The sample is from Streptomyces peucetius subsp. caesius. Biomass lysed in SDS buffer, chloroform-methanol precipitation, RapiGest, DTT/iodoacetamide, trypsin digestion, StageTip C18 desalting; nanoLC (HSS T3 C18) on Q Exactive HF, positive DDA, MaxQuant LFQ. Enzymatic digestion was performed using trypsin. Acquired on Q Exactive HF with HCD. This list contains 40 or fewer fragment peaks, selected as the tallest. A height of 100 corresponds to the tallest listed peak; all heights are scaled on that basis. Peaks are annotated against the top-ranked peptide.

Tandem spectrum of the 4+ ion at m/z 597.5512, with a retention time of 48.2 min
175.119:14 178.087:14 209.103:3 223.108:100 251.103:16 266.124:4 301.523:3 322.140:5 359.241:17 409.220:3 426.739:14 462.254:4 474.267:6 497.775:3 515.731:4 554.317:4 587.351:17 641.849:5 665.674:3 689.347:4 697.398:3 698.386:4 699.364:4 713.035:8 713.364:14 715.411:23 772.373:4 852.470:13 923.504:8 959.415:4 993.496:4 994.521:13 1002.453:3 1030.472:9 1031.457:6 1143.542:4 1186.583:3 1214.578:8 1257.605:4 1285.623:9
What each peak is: y1 +R at 175.119 | y3 +AL at 359.241 | y4 +D at 474.267 | y5 +L at 587.351 | y6 +Q at 715.411 | y7 +H at 852.470 | y7 2+ at 426.739 | y8 +A at 923.504 | y8 2+ at 462.254 | y9 2+ +A at 497.775 | y10 2+ +L at 554.317 | y17 3+ at 665.674 | y18 3+ +A at 689.347 | y19 3+ +A at 713.035 | b2 +SY at 251.103 | b3 +A at 322.140 | y6-H2O at 697.398 | y6-NH3 at 698.386 | a2 at 223.108 | AH internal at 209.103 | HQ internal at 266.124 | y19 3+ isotope at 713.364
Putative peptide: SYAAGRWTEEELAAHQLDALR
Estimated confidence: 99%
Modified residues: none
Elemental formula: C104H159N31O34
Calculated mass: 2386.1666 Da
Mass error: +3.8 ppm
Intensity explained: 74%
Neutral mass: 2386.176 Da
Order not fixed by the main ion series: S1-Y2, G5-E11, A19-L20